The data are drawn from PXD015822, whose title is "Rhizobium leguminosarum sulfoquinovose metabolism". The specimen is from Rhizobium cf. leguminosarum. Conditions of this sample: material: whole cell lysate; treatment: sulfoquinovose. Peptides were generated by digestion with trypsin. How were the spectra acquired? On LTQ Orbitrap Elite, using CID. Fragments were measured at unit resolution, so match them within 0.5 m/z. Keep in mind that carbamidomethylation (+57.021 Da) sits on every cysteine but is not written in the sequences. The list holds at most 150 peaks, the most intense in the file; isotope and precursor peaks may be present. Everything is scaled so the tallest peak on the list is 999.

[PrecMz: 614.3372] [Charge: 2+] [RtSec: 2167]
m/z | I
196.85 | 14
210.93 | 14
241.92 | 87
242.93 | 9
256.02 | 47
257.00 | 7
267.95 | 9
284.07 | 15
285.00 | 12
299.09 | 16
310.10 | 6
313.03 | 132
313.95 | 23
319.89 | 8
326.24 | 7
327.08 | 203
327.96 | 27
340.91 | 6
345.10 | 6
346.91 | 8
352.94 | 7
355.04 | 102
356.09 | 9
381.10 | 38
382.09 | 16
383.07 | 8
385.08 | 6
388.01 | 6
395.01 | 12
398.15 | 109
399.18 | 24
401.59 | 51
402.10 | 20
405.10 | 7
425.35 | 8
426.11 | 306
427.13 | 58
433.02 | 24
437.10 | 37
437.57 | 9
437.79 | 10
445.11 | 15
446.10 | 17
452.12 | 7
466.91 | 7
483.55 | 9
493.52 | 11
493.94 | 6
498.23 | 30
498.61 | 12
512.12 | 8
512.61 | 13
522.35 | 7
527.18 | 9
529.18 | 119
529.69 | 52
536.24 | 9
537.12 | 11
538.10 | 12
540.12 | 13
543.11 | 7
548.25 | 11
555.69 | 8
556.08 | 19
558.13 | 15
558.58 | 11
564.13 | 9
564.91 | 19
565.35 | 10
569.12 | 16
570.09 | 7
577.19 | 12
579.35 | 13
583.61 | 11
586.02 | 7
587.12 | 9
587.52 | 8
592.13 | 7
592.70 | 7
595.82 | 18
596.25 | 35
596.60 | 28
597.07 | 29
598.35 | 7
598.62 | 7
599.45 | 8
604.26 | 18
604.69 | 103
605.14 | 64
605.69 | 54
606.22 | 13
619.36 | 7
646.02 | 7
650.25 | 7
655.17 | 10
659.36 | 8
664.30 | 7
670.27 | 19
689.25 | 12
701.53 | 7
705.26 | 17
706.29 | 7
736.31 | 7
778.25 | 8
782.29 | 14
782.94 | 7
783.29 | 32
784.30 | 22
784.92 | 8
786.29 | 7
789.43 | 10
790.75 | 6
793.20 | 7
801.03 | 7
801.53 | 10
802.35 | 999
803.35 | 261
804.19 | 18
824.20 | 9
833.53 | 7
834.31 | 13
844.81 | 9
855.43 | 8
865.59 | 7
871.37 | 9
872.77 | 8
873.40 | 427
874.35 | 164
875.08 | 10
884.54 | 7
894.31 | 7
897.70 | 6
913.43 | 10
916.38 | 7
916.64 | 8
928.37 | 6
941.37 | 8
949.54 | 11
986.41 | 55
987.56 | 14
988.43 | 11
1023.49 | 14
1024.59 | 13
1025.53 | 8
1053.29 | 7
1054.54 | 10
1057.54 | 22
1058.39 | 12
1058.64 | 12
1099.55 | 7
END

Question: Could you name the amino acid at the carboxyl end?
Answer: That is arginine (R).

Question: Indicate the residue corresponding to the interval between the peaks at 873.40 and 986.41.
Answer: The spacing comes out at 113.01. That corresponds to leucine or isoleucine (L/I), residue mass 113.08.

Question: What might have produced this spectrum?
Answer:
1) VAAIAPSGDSLAR [99%]

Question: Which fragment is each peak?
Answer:
802.35: y8
873.40: y9
426.11: b5
803.35: y8 iso1
327.08: a4
874.35: y9 iso1
529.18: y11^2
398.15: a5
355.04: b4
241.92: b3
605.14: p-H2O^2
427.13: b5 iso1
986.41: y10
401.59: y8^2
437.10: y9^2
1057.54: y11
987.56: y10 iso1
1058.39: y11 iso1
356.09: b4 iso1

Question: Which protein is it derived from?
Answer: Phospholipid methyltransferase (BA011_22145, A0A1B1CEQ4, Rhizobium leguminosarum), residues 24 to 36; the same sequence is also encoded elsewhere (other genes: 20).

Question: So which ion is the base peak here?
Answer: The peak at m/z 802.35 is the ion y8, which here means the last 8 residues (PSGDSLAR), charge 1+.